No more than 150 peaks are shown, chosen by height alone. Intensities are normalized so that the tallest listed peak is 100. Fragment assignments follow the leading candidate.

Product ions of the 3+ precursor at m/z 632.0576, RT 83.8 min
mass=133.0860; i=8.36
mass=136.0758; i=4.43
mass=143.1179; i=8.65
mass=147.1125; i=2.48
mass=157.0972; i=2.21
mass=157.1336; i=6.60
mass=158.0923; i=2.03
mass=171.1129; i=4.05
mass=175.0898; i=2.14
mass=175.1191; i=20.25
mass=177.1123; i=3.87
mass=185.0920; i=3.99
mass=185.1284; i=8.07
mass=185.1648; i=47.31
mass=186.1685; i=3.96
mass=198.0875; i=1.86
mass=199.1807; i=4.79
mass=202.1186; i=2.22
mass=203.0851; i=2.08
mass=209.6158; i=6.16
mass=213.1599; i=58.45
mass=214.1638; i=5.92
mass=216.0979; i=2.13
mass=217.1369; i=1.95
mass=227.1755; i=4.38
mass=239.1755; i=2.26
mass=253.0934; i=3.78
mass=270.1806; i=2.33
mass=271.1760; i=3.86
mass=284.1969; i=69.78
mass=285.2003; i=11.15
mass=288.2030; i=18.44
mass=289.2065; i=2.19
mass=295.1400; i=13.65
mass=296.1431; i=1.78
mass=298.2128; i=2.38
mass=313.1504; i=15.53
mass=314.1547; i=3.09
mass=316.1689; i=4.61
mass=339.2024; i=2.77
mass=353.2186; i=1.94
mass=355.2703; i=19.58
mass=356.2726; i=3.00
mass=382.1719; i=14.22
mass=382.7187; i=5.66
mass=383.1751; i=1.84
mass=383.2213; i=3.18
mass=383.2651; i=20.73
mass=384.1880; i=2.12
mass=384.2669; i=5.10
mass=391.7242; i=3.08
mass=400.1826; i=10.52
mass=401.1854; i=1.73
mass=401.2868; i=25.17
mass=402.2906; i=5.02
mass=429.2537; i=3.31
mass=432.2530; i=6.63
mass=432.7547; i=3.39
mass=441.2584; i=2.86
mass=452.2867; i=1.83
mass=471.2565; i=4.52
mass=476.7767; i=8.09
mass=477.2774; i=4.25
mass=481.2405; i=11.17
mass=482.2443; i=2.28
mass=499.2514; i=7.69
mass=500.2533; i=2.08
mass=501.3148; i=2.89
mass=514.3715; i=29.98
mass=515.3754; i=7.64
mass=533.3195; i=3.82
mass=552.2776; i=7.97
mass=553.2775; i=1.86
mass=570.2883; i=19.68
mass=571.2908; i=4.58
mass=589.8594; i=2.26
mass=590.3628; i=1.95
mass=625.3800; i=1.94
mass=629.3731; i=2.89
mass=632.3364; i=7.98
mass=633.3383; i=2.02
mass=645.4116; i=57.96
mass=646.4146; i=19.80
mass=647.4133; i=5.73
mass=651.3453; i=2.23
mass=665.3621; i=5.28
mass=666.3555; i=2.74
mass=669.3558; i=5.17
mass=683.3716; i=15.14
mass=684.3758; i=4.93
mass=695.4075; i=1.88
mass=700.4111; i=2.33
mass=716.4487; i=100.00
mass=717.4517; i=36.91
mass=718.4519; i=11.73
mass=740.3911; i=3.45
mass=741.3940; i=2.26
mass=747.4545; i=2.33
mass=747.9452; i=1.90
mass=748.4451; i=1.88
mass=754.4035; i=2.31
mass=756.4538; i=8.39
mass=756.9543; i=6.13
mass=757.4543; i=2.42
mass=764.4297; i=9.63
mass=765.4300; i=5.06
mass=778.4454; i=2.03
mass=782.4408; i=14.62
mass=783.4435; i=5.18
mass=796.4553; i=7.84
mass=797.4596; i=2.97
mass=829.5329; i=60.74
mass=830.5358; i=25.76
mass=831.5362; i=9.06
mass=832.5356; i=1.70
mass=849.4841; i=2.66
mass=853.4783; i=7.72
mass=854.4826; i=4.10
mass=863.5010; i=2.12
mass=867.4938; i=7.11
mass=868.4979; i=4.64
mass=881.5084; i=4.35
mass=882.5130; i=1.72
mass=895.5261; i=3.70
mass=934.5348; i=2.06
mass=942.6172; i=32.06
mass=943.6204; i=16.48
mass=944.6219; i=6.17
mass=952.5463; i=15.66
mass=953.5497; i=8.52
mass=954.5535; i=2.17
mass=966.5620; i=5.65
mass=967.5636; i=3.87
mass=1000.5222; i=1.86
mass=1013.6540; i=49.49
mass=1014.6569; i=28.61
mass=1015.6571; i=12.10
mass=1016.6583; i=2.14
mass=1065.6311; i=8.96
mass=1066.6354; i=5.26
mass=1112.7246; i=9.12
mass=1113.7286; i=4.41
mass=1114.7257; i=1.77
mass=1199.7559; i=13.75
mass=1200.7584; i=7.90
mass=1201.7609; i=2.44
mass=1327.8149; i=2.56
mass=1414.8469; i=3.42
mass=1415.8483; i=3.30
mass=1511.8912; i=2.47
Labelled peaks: 175.1191 = y1 +R | 288.2030 = y2 +L | 401.2868 = y3 +L | 514.3715 = y4 +L | 645.4116 = y5 +M | 716.4487 = y6 +A | 829.5329 = y7 +L | 942.6172 = y8 +L | 1013.6540 = y9 +A | 1112.7246 = y10 +V | 1199.7559 = y11 +S | 1327.8149 = y12 +Q | 1414.8469 = y13 +S | 1511.8912 = y14 +P | 756.4538 = y14 2+ | 213.1599 = b2 +VL | 284.1969 = b3 +A | 383.2651 = b4 +V | 695.4075 = b7 +PSQ | 782.4408 = b8 +S | 881.5084 = b9 +V | 952.5463 = b10 +A | 1065.6311 = b11 +L | 158.0923 = y1-NH3 | 271.1760 = y2-NH3 | 747.4545 = y14-H2O 2+ | 747.9452 = y14-NH3 2+ | 764.4297 = b8-H2O | 863.5010 = b9-H2O | 934.5348 = b10-H2O | 185.1648 = a2 | 355.2703 = a4 | 143.1179 = internal AV-CO | 157.0972 = internal PS-CO | 157.1336 = internal LA-CO | 171.1129 = internal AV | 175.0898 = internal AM-CO | 185.0920 = internal PS | 185.1284 = internal LA | 198.0875 = internal SQ-H2O | 199.1807 = internal LL-CO | 203.0851 = internal AM | 216.0979 = internal SQ | 227.1755 = internal LL | 295.1400 = internal PSQ-H2O | 298.2128 = internal ALL | 313.1504 = internal PSQ | 316.1689 = internal LAM | 400.1826 = internal PSQS | 429.2537 = internal LLAM | 499.2514 = internal PSQSV | 570.2883 = internal PSQSVA | 186.1685 = a2 M+1 | 214.1638 = b2 M+1 | 285.2003 = b3 M+1 | 289.2065 = y2 M+1 | 296.1431 = internal PSQ-H2O M+1 | 314.1547 = internal PSQ M+1 | 356.2726 = a4 M+1 | 384.2669 = b4 M+1 | 401.1854 = internal PSQS M+1 | 402.2906 = y3 M+1 | 500.2533 = internal PSQSV M+1 | 515.3754 = y4 M+1 | 571.2908 = internal PSQSVA M+1 | 646.4146 = y5 M+1 | 647.4133 = y5 M+2 | 717.4517 = y6 M+1 | 718.4519 = y6 M+2 | 748.4451 = y14-NH3 2+ M+1 | 756.9543 = y14 2+ M+1 | 757.4543 = y14 2+ M+2 | 765.4300 = b8-H2O M+1 | 783.4435 = b8 M+1 | 830.5358 = y7 M+1 | 831.5362 = y7 M+2 | 832.5356 = y7 M+3 | 882.5130 = b9 M+1 | 943.6204 = y8 M+1 | 944.6219 = y8 M+2 | 953.5497 = b10 M+1 | 954.5535 = b10 M+2 | 1014.6569 = y9 M+1 | 1015.6571 = y9 M+2 | 1016.6583 = y9 M+3 | 1066.6354 = b11 M+1 | 1113.7286 = y10 M+1 | 1114.7257 = y10 M+2 | 1200.7584 = y11 M+1 | 1201.7609 = y11 M+2 | 1415.8483 = y13 M+1
Putative peptide: VLAVPSQSVALLAMLLLR (99%)
Modified residues: none
Molecular formula: C87H156N22O22S
Calculated monoisotopic mass: 1893.1485 Da
Explained intensity: 82%
Backbone bonds with an ion: 16 of 17
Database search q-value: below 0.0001
Source protein: UPF0502 protein H16_B1091 (H16_B1091, Q0K292)
Residues: 105-122
Order not shown by the fragments: V1-L2

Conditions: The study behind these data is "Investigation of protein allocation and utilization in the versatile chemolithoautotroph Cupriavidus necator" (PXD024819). The sample originates from Cupriavidus necator H16. The sample: strain: H16 (DSM 428); genome: GCA_000009285.2; material: whole cells; setting: chemostat steady state; medium: minimal medium, ammonium limitation (fructose carbon source); dilution rate: 0.20 per hour. The peptides come from proteins digested with trypsin. Acquisition details: instrument Q Exactive HF, fragmentation HCD.